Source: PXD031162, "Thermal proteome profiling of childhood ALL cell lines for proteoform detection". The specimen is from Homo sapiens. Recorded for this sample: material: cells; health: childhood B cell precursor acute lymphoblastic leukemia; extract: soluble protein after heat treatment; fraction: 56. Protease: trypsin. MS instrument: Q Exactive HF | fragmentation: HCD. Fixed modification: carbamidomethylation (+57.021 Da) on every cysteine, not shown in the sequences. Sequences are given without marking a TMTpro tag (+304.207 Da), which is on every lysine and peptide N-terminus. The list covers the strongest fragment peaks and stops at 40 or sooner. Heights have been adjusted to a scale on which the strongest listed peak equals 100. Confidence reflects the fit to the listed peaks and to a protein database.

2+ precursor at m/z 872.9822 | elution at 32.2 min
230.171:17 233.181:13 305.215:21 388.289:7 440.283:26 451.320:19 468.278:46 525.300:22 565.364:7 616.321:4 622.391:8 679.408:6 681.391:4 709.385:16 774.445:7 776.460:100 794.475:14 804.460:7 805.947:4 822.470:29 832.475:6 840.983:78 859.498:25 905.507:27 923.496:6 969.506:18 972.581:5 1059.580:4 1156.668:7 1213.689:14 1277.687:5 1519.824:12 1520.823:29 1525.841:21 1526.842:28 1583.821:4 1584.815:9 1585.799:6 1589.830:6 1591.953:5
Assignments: 305.215 is cleaved tag, 440.283 is a1, 451.320 is y1, 468.278 is b1, 525.300 is b2, 565.364 is y2, 622.391 is y3, 679.408 is y4, 681.391 is a4, 709.385 is b4, 776.460 is y5, 794.475 is a5, 804.460 is b5-H2O, 822.470 is b5, 840.983 is prec-CH4SO++, 859.498 is y6-CH4SO, 905.507 is b6-CH4SO, 923.496 is y6, 969.506 is b6, 972.581 is y7-CH4SO, 1059.580 is b8-CH4SO, 1156.668 is y9-CH4SO, 1213.689 is y10-CH4SO, 1277.687 is y10
Proposed sequence: YGPSLM(+15.99)PGGNK
Assignment confidence: 0.99
Alternative assignments: nothing close
Modified residues: oxidation on M6; Molecular formula: C65[13C]14H127N15[15N]4O22S; Mass error: +1.4 ppm; Matched intensity: 74%; Bond coverage: 9 of 10; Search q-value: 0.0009; Measured neutral mass: 1743.950 Da; Order not shown by the fragments: P3-S4